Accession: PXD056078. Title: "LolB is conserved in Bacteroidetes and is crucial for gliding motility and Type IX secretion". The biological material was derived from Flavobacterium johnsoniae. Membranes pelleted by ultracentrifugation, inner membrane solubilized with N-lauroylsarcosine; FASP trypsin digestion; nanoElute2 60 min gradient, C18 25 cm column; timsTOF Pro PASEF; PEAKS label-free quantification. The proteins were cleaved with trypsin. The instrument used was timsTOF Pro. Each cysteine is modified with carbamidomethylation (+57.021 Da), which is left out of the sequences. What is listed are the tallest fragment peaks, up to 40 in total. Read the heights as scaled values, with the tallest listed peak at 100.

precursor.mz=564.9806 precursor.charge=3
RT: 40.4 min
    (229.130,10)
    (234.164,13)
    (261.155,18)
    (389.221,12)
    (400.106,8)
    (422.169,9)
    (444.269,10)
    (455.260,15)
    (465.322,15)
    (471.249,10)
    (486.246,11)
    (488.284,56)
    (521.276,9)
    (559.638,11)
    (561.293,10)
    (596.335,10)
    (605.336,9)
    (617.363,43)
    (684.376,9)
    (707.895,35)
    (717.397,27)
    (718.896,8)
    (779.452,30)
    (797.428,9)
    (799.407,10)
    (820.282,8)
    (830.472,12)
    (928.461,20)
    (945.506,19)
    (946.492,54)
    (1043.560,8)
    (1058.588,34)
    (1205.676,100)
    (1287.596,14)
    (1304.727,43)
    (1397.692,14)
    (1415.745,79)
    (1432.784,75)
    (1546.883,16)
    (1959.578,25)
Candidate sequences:
#1 FIQVFIDNVQVDKK (prob. 99%)
Mods: none
Chemical formula: C79H125N19O22
Monoisotopic mass: 1691.9247 Da
Bonds covered: 7 of 13
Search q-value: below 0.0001
From protein: Uncharacterized protein (Fjoh_0998, A5FL81)
Protein's organism: Flavobacterium johnsoniae
Ion assignments:
- y5, 617.363
- y7, 830.472
- y8, 945.506
- y9, 1058.588
- y10, 1205.676
- y11, 1304.727
- y12, 1432.784
- b2, 261.155
- b3, 389.221
- b4, 488.284
- y8-17, 928.461
- y9-17^2, 521.276
- y12-17, 1415.745
- y12-18^2, 707.895